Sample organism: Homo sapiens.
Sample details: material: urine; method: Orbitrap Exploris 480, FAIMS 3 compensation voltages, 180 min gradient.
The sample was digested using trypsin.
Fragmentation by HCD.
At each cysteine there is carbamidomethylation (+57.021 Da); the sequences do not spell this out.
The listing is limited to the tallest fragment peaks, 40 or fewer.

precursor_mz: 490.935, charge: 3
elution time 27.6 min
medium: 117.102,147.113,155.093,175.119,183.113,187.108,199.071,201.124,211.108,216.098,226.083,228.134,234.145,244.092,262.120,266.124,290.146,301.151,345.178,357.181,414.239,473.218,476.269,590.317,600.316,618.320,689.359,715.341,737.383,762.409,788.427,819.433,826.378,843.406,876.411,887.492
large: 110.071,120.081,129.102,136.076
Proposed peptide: VQEVQVVGVKDDR
Match probability: 0.99
Modifications: none; Molecular formula: C62H107N19O22; Calculated monoisotopic mass: 1469.7838 Da; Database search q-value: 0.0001; Protein: Medium-chain acyl-CoA ligase ACSF2, mitochondrial (ACSF2, Q96CM8); Protein's organism: Homo sapiens; Order not fixed by the main ion series: V1-Q2, V4-Q5, G8-D11
Annotation: 175.119 y1, 290.146 y2, 689.359 y6, 788.427 y7, 887.492 y8, 228.134 b2, 357.181 b3, 211.108 b2-NH3